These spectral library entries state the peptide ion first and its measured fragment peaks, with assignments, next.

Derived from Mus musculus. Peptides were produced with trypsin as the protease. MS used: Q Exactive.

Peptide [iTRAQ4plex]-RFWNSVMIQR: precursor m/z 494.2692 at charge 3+
104.053	86	imm. M
110.071	339	?
120.081	253	imm. F
130.065	167	?
133.043	112	?
136.076	487	?
145.108	276	cleaved tag
158.092	100	y(1)-NH3
159.092	207	imm. W
166.061	154	?
175.119	598	y(1)
198.106	84	?
217.136	89	?
268.140	77	?
269.125	72	?
279.145	186	?
286.152	169	y(2)-NH3
291.214	999	?
295.172	68	?
303.177	148	y(2)
303.685	150	?
360.706	223	?
374.704	255	b(4)²⁺
379.261	68	?
388.267	420	?
390.283	135	?
395.710	92	?
397.195	120	?
404.223	212	?
404.299	292	?
406.242	130	?
409.215	147	b(5)-H2O²⁺
416.261	327	y(3)
418.222	220	b(5)²⁺
428.262	108	?
445.243	81	?
460.794	73	?
485.284	206	?
501.242	85	?
517.257	95	?
518.260	112	?
519.255	185	?
537.268	70	?
547.302	795	y(4)
556.321	471	?
576.347	187	?
593.319	86	?
606.365	68	a(3)
622.283	111	?
646.371	151	y(5)
652.305	214	?
666.329	80	?
669.406	183	?
686.421	70	?
731.377	78	b(4)-NH3
733.406	132	y(6)
740.444	91	?
748.403	169	b(4)
751.376	75	?
807.439	163	a(5)
817.424	109	b(5)-H2O
835.433	139	b(5)
842.392	128	?
843.492	182	?
Estimated confidence: confident

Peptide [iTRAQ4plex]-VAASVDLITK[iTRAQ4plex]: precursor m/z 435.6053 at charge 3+
101.071	56	?
102.055	54	?
110.071	122	?
120.081	124	?
136.076	293	?
145.108	235	cleaved tag
158.092	37	?
159.091	56	?
175.119	191	?
187.144	48	int IT-CO
199.180	56	?
201.123	76	?
215.139	47	int IT
216.182	53	a(1)
228.182	71	?
230.199	29	?
240.134	66	?
244.177	120	b(1)
246.193	48	?
258.193	46	?
260.136	57	?
262.151	55	?
279.079	238	?
291.215	978	y(1)
301.199	47	?
315.215	159	b(2)
348.236	115	?
358.257	34	a(3)
359.204	45	?
374.251	48	y(2)-H2O
378.247	63	?
386.252	276	b(3)
390.259	43	?
391.192	31	?
392.262	999	y(2)
402.247	52	?
404.299	209	?
417.222	34	?
417.258	64	?
418.242	44	?
443.237	33	?
445.289	42	a(4)
455.274	293	b(4)-H2O
461.248	105	?
462.283	32	?
473.247	201	?
473.284	263	b(4)
487.337	39	y(3)-H2O
504.278	46	?
505.346	299	y(3)
515.331	77	?
516.289	60	?
544.285	350	?
554.342	114	b(5)-H2O
558.375	56	?
572.353	57	b(5)
576.384	102	?
577.311	100	?
615.321	193	?
618.431	36	y(4)
685.374	39	?
687.380	773	b(6)
743.440	36	?
800.465	35	b(7)
Estimated confidence: confident

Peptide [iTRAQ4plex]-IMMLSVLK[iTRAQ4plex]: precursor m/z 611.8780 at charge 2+
120.081	71	?
136.076	144	?
145.108	558	cleaved tag
175.119	59	?
187.108	31	int SV
200.139	51	?
201.123	31	int LS
217.137	39	int ML-CO
228.134	83	?
228.181	74	?
230.198	168	a(1)
245.132	90	int ML
246.192	30	?
258.193	329	b(1)
263.088	74	int MM
270.108	33	?
282.181	67	?
291.215	999	y(1)
292.177	59	?
301.199	84	?
314.153	65	int MLS-H2O
332.163	47	int MLS
355.070	39	?
376.172	90	int MML
388.231	40	?
389.234	394	b(2)
404.299	818	y(2)
405.257	108	?
413.220	76	?
422.255	57	?
439.245	37	?
445.193	88	?
463.204	35	int MMLS
492.288	494	?
503.367	245	y(3)
520.274	489	b(3)
525.294	34	?
535.339	48	?
544.262	68	?
553.289	334	?
572.389	33	y(4)-H2O
576.329	65	?
590.400	601	y(4)
591.358	129	?
605.364	47	a(4)
633.359	199	b(4)
648.423	43	?
662.397	66	?
688.358	135	?
702.380	226	b(5)-H2O
703.484	438	y(5)
716.352	363	?
720.390	113	b(5)
776.433	53	?
801.448	105	b(6)-H2O
829.436	88	?
834.524	313	y(6)
923.550	34	?
943.478	90	?
947.554	37	y(7)-H2O
964.548	43	?
965.564	525	y(7)
1077.620	60	?
1078.648	353	?
Estimated confidence: confident

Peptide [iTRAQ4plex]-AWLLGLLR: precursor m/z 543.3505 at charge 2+
102.055	118	?
104.053	122	?
110.071	131	?
120.081	354	?
130.065	90	?
136.076	547	?
145.109	504	cleaved tag
157.134	85	?
158.093	93	y(1)-NH3
159.092	634	imm. W
165.055	165	?
169.134	91	?
172.060	221	?
173.129	101	?
175.119	557	y(1)
182.081	183	?
183.149	82	?
188.151	237	a(1)
197.128	99	?
215.102	145	?
215.139	104	?
216.146	276	b(1)
229.100	100	?
241.082	116	?
244.179	97	?
258.193	159	?
259.092	165	?
271.176	149	y(2)-NH3
284.197	113	int LLG
291.214	328	?
300.137	105	?
301.102	115	?
301.199	206	?
331.189	103	?
371.277	129	?
373.220	100	?
402.222	154	b(2)
402.248	84	?
430.235	195	?
432.221	105	?
442.314	715	?
444.256	126	?
458.308	212	y(4)
487.313	141	a(3)
503.258	502	?
515.303	141	b(3)
545.360	111	?
559.284	112	?
571.393	305	y(5)
573.355	504	?
587.386	83	?
588.349	85	?
616.343	547	?
684.435	212	?
684.480	196	y(6)
685.410	164	b(5)
688.328	152	?
704.398	124	?
715.413	142	?
787.433	268	?
830.438	521	?
870.557	676	y(7)
901.478	156	?
941.593	999	?
Estimated confidence: confident

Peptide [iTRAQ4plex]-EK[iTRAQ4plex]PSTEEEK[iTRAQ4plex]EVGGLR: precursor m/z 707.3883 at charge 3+
110.071	467	?
136.075	144	?
138.055	88	?
145.108	698	cleaved tag
145.114	99	?
158.092	226	y(1)-NH3
163.118	707	?
175.119	987	y(1)
228.183	208	?
246.157	255	a(1)
274.153	96	b(1)
282.168	89	?
288.202	227	y(2)
291.215	999	?
301.198	96	?
312.177	174	?
321.155	88	?
362.252	532	?
388.269	213	?
402.246	538	y(4)
404.298	90	?
416.226	106	?
420.259	107	?
437.125	348	?
451.779	163	y(7)²⁺
465.118	712	?
478.278	184	?
501.314	216	y(5)
516.301	112	y(8)²⁺
525.315	309	?
535.299	120	?
536.193	241	?
546.349	225	b(2)
564.187	214	?
580.824	133	y(9)²⁺
627.234	97	?
630.357	116	y(6)
643.305	335	?
644.372	174	?
674.901	896	?
688.380	570	?
690.316	134	?
701.728	88	?
709.415	101	?
727.251	190	?
731.912	86	?
787.447	132	?
787.912	248	y(13)²⁺
810.427	125	b(10)²⁺
839.389	113	?
902.553	99	y(7)
932.498	166	?
988.532	236	?
989.521	124	?
997.526	137	?
1057.491	164	?
1131.607	88	?
1204.695	371	?
1251.555	112	?
1268.684	130	?
1269.571	120	?
1269.740	127	?
1430.717	97	?
1574.818	176	y(13)
Estimated confidence: confident